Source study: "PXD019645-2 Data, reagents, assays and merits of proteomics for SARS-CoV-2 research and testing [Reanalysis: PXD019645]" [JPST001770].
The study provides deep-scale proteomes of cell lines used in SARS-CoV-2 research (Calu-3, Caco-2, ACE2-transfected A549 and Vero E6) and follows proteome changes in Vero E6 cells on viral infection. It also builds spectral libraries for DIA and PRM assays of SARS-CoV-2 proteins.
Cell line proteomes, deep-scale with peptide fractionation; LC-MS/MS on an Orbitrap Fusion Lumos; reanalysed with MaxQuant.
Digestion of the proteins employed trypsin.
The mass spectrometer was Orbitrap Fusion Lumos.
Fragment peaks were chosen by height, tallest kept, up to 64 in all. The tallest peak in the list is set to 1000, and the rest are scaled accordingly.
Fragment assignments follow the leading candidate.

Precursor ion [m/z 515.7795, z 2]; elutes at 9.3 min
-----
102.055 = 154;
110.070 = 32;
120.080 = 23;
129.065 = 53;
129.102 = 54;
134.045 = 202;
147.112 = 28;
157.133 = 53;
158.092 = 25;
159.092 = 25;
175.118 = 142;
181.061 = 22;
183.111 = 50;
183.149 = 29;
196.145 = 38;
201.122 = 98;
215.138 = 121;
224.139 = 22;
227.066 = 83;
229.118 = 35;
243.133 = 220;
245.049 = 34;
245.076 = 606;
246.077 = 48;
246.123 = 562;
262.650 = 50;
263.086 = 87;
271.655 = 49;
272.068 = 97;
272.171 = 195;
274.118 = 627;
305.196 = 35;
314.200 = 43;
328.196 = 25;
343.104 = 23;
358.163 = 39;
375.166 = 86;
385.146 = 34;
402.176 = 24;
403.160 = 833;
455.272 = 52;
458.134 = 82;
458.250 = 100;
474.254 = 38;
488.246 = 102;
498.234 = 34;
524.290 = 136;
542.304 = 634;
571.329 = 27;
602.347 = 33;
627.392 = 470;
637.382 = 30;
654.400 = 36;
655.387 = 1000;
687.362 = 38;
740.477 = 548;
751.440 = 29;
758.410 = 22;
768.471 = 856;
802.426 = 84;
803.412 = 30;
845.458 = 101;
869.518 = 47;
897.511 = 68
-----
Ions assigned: 102.055 [E immonium] | 134.045 [y1] | 183.111 [int SI-H2O] | 201.122 [int SI] | 215.138 [int LE-CO] | 243.133 [int LE] | 245.076 [y2-H2O] | 262.650 [b5-H2O++] | 263.086 [y2] | 271.655 [b5++] | 328.196 [b6++] | 358.163 [y3-H2O] | 455.272 [b4] | 524.290 [b5-H2O] | 542.304 [b5] | 627.392 [a6] | 637.382 [b6-H2O] | 655.387 [b6] | 740.477 [a7] | 751.440 [b7-NH3] | 768.471 [b7] | 803.412 [y7] | 869.518 [a8] | 897.511 [b8]
Peptide call: RALNSILED
Assignment confidence: very strong
Theoretical neutral mass: 1029.5455 Da | Error: -1.0 ppm | Explained intensity: 58% | Bonds covered: 6 of 8